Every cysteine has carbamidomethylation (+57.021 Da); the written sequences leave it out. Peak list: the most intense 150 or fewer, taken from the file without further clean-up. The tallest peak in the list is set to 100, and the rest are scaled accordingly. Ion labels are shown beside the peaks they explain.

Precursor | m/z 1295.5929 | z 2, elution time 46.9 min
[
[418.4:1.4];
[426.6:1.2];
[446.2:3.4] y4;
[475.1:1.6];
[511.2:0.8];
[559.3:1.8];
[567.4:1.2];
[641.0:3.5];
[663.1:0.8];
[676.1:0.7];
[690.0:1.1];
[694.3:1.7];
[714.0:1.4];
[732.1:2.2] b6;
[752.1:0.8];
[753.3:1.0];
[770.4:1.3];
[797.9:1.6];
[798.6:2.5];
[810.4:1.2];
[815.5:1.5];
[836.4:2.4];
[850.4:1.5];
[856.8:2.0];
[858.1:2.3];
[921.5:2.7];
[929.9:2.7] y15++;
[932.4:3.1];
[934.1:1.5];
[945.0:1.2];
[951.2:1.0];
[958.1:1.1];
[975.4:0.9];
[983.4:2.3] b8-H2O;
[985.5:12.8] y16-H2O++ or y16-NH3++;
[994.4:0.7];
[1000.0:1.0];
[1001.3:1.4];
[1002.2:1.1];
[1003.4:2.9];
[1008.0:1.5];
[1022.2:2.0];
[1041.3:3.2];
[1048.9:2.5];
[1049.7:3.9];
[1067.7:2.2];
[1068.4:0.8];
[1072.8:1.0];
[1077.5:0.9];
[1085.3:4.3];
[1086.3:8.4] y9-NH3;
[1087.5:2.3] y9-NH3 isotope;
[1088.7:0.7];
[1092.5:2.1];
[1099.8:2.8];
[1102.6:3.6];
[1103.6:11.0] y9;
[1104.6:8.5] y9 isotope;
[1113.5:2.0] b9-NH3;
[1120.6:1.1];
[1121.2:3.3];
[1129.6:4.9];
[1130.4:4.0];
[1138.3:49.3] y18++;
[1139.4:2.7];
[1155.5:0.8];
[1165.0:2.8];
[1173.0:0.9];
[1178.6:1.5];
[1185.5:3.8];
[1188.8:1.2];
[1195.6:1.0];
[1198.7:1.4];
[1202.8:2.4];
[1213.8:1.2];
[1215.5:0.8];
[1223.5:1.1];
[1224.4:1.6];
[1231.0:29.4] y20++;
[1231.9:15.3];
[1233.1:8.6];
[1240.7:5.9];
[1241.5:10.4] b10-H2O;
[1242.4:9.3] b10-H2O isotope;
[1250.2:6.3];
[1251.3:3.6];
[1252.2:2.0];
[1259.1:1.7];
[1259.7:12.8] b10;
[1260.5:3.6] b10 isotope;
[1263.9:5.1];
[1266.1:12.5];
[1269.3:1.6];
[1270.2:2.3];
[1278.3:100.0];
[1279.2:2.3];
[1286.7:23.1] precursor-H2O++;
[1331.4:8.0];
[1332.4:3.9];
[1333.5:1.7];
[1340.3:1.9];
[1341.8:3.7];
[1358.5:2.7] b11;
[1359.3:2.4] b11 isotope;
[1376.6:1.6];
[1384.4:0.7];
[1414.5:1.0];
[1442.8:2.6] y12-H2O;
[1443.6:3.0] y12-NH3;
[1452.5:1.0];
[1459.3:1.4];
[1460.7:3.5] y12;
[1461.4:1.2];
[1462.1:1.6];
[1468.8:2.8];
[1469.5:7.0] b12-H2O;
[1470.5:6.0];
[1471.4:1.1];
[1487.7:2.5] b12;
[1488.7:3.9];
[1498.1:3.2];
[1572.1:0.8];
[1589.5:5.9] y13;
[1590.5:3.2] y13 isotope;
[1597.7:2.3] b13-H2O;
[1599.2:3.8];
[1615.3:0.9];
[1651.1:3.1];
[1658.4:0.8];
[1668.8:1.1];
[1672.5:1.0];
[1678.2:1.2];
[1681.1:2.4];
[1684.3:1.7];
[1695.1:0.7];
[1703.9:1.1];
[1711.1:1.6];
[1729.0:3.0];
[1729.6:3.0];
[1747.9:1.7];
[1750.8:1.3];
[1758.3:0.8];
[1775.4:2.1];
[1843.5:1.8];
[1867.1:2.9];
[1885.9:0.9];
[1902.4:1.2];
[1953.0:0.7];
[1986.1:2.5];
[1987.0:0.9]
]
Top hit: EGECQQLREEVEQCQQLAEAR (confidence 0.99)
Chemical formula: C102H168N34O41S2 | Error: +6.4 ppm | Protein match: FYVE and coiled-coil domain-containing protein 1 (FYCO1, Q9BQS8) | Protein's organism: Homo sapiens | Observed mass: 2589.171 Da

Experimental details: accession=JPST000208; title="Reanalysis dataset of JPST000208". Taxon: Homo sapiens. SILAC-labelled cell lysates (SW480 light, SW620 heavy) mixed, digested, separated by strong cation exchange fractionation followed by reversed-phase nanoLC-MS/MS with CID on an LTQ Orbitrap Velos. Sample conditions: material: cultured cells; health: colorectal cancer; mixed cell lines: SW480 (non-metastatic) and SW620 (metastatic). Proteins were digested with trypsin. The instrument used was LTQ Orbitrap Velos. Expect fragment mass errors of up to 0.5 m/z.